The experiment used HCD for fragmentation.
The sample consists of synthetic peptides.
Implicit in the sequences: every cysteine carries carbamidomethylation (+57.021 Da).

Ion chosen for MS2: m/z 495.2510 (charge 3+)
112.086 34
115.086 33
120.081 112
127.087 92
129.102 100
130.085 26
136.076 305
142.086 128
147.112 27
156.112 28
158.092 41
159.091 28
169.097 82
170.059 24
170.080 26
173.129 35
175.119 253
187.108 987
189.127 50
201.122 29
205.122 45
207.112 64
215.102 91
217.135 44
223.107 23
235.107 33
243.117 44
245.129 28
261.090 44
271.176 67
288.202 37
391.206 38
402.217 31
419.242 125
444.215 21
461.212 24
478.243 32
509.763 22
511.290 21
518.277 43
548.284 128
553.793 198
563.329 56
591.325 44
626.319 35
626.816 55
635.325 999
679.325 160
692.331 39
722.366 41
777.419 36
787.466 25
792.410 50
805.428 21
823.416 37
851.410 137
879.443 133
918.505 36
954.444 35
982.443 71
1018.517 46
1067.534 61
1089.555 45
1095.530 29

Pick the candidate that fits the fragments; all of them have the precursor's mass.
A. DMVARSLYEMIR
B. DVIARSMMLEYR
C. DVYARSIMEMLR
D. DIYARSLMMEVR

DVYARSIMEMLR, option C.

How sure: 99%
Marked peaks: imm(R-NH3) = 112.09 | imm(Y) = 136.08 | y_1-NH3 = 158.09 | internal SI-CO = 173.13 | y_1 = 175.12 | a_2 = 187.11 | internal SI = 201.12 | internal YA-CO = 207.11 | b_2 = 215.10 | internal IM-CO = 217.14 | internal YA = 235.11 | internal IM = 245.13 | internal ME = 261.09 | y_2-NH3 = 271.18 | y_2 = 288.20 | internal YAR = 391.21 | y_3-NH3 = 402.22 | y_3 = 419.24 | internal YARS = 478.24 | y_8-NH3++ = 509.76 | y_8++ = 518.28 | y_4 = 548.28 | y_9++ = 553.79 | y_10-H2O++ = 626.32 | y_10-NH3++ = 626.82 | y_10++ = 635.33 | y_5 = 679.33 | b_6 = 692.33 | y_6 = 792.41 | b_7 = 805.43 | y_7 = 879.44 | y_8-NH3 = 1018.52 | y_9-NH3 = 1089.56